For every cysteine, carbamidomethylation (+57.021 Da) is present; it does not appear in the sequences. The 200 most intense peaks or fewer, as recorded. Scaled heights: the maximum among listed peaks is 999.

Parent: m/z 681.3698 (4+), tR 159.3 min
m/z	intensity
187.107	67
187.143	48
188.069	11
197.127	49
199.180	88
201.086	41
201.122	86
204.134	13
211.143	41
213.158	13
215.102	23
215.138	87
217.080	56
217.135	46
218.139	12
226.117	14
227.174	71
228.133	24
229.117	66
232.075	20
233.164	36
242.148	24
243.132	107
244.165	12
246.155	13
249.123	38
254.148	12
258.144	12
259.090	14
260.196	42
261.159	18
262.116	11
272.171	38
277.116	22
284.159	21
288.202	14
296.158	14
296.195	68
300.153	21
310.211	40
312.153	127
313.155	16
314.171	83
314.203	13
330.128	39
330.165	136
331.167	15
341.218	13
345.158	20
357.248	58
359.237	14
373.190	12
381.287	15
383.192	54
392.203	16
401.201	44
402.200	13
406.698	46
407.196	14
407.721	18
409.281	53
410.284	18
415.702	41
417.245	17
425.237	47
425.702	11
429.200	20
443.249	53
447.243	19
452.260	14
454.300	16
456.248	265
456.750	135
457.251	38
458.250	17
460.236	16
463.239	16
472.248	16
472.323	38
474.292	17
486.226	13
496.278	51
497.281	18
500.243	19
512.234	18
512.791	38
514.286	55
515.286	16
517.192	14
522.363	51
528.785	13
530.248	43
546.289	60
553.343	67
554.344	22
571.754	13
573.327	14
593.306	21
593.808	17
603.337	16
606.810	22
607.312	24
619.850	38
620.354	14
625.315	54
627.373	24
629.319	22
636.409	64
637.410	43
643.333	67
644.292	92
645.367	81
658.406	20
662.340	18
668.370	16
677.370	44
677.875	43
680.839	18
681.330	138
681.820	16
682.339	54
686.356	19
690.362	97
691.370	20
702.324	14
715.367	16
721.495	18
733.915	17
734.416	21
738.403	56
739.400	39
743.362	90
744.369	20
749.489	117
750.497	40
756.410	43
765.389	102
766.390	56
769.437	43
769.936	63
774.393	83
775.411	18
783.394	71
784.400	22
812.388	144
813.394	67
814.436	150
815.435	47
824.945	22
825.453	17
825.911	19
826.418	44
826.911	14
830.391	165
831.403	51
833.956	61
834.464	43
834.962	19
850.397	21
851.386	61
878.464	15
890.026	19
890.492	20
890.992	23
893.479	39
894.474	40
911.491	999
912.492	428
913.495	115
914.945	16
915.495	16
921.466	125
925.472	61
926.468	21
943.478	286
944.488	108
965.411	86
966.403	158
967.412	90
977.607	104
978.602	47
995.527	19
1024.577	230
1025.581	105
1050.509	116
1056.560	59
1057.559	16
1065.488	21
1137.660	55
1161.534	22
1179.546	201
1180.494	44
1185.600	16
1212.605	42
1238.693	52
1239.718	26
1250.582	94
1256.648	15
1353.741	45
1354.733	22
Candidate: KEGNASGVSLLEALDTILPPTRPTDK
Reliability: fairly confident
Modified residues: none
Chemical formula: C118H200N32O41
Theoretical neutral mass: 2721.4549 Da
Precursor error: -1.8 ppm
Explained intensity: 58%
Protein's organism: Mus musculus
Precursor neutral mass: 2721.450 Da
Order not fixed by the main ion series: K1-E2, G3-N4, S6-G7, P20-R22, P23-K26
Matched peaks:
- 187.107: internal VS
- 187.143: internal TI-CO
- 197.127: internal TI-H2O
- 199.180: internal LL-CO
- 201.086: internal EA
- 201.122: internal SL
- 211.143: internal LP
- 215.138: internal TI
- 217.080: internal DT
- 227.174: internal LL
- 229.117: internal LD
- 243.132: internal LE
- 258.144: b2
- 296.158: internal PPT
- 296.195: internal SLL-H2O
- 300.153: internal ALD
- 312.153: internal LDT-H2O
- 313.155: internal LDT-H2O 13C
- 314.171: internal LEA
- 314.203: internal SLL
- 330.165: internal LDT
- 331.167: internal LDT 13C
- 401.201: internal ALDT
- 406.698: b9-H2O++
- 407.196: b9-H2O++ 13C
- 407.721: y7++
- 415.702: b9++
- 429.200: b4
- 443.249: internal SLLE
- 447.243: y8-H2O++
- 452.260: internal PPTR
- 456.248: y8++
- 456.750: y8++ 13C
- 457.251: y8++ 13C2
- 460.236: y4
- 463.239: b10-H2O++
- 472.248: b10++
- 500.243: b5
- 512.791: y9++
- 528.785: b11++
- 593.306: b12++
- 593.808: b12++ 13C
- 619.850: y11++
- 620.354: y11++ 13C
- 644.292: b7
- 668.370: y12-H2O++
- 677.370: y12++
- 677.875: y12++ 13C
- 715.367: a8
- 733.915: y13++
- 734.416: y13++ 13C
- 743.362: b8
- 744.369: b8 13C
- 769.437: y14++
- 769.936: y14++ 13C
- 812.388: b9-H2O
- 813.394: b9-H2O 13C
- 814.436: y7
- 815.435: y7 13C
- 824.945: y15-H2O++
- 825.453: y15-H2O++ 13C
- 830.391: b9
- 833.956: y15++
- 834.464: y15++ 13C
- 834.962: y15++ 13C2
- 890.492: y16++
- 890.992: y16++ 13C
- 893.479: y8-H2O
- 894.474: y8-NH3
- 911.491: y8
- 912.492: y8 13C
- 913.495: y8 13C2
- 925.472: b10-H2O
- 926.468: b10-H2O 13C
- 943.478: b10
- 944.488: b10 13C
- 1024.577: y9
- 1025.581: y9 13C
- 1056.560: b11
- 1057.559: b11 13C
- 1137.660: y10
- 1185.600: b12
- 1238.693: y11
- 1256.648: b13
- 1353.741: y12
- 1354.733: y12 13C

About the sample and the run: The sample was sourced from Mus musculus. Proximity-labeled proteins enriched, separated by gel; gel slices reduced (DTT), alkylated (iodoacetamide), trypsin-digested in-gel, peptides extracted with 80% ACN/0.1% TFA; LC-MS/MS on Q Exactive. Sample conditions: treatment: proximity labeling with Lamp1 bait. Proteins were cut into peptides with trypsin. Fragment spectra were generated by HCD and measured on Q Exactive.